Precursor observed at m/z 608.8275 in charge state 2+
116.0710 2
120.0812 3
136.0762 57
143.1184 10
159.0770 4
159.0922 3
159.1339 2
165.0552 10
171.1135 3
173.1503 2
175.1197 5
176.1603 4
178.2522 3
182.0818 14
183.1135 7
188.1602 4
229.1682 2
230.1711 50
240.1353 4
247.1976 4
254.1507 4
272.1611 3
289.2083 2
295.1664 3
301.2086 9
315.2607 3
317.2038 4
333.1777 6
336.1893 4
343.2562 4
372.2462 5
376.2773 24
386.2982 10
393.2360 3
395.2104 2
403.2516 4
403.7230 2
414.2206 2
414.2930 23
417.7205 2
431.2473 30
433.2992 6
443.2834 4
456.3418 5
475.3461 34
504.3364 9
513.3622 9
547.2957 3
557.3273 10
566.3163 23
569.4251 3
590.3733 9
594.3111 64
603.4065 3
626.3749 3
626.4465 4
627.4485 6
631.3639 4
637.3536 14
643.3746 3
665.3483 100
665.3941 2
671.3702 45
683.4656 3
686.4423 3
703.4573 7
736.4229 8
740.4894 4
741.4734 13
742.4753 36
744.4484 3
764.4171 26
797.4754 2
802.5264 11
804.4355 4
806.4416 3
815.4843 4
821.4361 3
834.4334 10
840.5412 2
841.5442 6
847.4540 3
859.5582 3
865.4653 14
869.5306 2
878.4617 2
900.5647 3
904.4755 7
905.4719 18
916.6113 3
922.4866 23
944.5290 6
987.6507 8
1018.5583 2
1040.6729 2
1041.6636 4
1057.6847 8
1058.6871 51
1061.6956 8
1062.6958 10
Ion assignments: 182.0818 [y1] | 295.1664 [y2] | 317.2038 [b1] | 431.2473 [b2] | 594.3111 [b3] | 665.3483 [b4] | 764.4171 [b5] | 865.4653 [b6] | 922.4866 [b7] | 414.2206 [b2-NH3] | 847.4540 [b6-H2O] | 904.4755 [b7-H2O] | 289.2083 [a1] | 403.2516 [a2] | 566.3163 [a3] | 637.3536 [a4] | 736.4229 [a5] | 254.1507 [int. AVT-H2O] | 272.1611 [int. AVT] | 136.0762 [imm Y] | 230.1711 [intact tag]
Suggested sequence: [+229.1629]-SNYAVTGLY
Reliability: 99%
Modifications: a TMT 6/10/11-plex tag on the N-terminus | Chemical formula: C53[13C]4H86N11[15N]O17 | Calculated monoisotopic mass: 1215.6338 Da | Precursor error: +5.4 ppm | Intensity explained: 44% | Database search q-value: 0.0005 | Species: Desulfitobacterium hafniense | Observed mass: 1215.640 Da | Specificity: one end was not made by the enzyme | Residues the ladder does not order: none

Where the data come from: The sample analysed here came from Desulfitobacterium hafniense DCB-2. Sample conditions: strain: DCB-2; material: cells; extract: OFF-Gel peptide fraction; fraction: 06. Protein digestion was performed with trypsin. Setup: Orbitrap Fusion Lumos, HCD.